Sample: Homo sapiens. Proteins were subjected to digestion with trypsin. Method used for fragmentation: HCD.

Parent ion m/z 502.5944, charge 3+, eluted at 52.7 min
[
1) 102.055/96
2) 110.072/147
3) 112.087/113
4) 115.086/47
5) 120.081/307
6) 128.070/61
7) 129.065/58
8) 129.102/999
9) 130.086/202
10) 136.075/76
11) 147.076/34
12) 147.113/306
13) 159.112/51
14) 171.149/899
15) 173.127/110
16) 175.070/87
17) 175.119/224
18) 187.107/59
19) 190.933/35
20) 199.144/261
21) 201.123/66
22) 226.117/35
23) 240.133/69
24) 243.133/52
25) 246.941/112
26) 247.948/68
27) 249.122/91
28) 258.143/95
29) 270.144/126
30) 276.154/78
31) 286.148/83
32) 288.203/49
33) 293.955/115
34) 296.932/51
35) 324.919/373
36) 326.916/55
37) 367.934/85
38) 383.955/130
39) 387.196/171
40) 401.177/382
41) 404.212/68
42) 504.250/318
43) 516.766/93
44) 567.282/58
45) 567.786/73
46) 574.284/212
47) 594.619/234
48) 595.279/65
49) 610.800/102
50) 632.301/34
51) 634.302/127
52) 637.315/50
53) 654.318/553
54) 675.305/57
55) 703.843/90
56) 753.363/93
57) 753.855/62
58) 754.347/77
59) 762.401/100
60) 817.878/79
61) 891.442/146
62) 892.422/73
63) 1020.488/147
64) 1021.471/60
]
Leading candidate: VVSSIEQ(deam)KTEGAEK
Match probability: 99%
Not ruled out: none
Mods: deamidation on Q7; Precursor mass error: -0.5 ppm; Matched intensity: 47%; Cleavages seen: 11 of 13; Observed mass: 1504.761 Da
Fragment annotation: 102.06 -> Imm-E; 129.10 -> y1-H2O; 130.09 -> y1-NH3; 147.11 -> y1; 171.15 -> a2; 199.14 -> b2; 258.14 -> y2-H2O; 276.15 -> y2; 404.21 -> y4; 567.28 -> y10 2+; 567.79 -> y10 2+ M+1; 610.80 -> y11 2+; 634.30 -> y6; 654.32 -> y12 2+; 703.84 -> y13 2+; 762.40 -> y7; 891.44 -> y8; 1020.49 -> y9